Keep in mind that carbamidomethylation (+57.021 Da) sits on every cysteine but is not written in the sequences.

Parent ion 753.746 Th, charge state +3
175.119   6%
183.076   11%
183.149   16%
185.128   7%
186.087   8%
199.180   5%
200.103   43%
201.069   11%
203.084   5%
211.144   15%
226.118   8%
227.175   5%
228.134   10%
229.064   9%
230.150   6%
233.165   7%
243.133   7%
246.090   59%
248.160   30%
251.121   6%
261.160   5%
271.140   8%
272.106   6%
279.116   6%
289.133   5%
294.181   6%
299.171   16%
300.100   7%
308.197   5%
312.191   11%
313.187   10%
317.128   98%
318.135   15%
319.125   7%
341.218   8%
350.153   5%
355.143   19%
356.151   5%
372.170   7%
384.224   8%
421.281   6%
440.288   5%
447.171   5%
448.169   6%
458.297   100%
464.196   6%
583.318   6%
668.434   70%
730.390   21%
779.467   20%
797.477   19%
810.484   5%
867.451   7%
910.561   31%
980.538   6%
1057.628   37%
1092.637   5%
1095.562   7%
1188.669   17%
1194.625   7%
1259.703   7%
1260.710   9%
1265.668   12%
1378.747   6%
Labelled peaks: 183.076 b2-NH3 | 200.103 b2 | 299.171 b3 | 730.390 y6 | 867.451 y7 | 980.538 y8 | 1095.562 y9 | 1194.625 y10 | 1265.668 y11 | 1378.747 y12
Putative peptide: AQVQALAQAIAVDIHPVCNLK 0.90
Calculated mass: 2258.2205 Da
Bonds covered: 9 of 20
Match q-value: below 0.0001
Probable second peptide in the scan: MNAMFLEPLPITK [z=2] - 246.090 b2 | 248.160 y2 | 317.128 b3 | 448.169 b4 | 458.297 y4 | 668.434 y6 | 797.477 y7 | 910.561 y8 | 1057.628 y9 | 1188.669 y10 | 1259.703 y11

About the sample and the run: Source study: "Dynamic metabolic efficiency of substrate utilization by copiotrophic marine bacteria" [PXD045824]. Species in the dataset: Alteromonas macleodii and Ruegeria pomeroyi DSS-3. Enzyme used for proteolysis: trypsin. MS used: Orbitrap Fusion.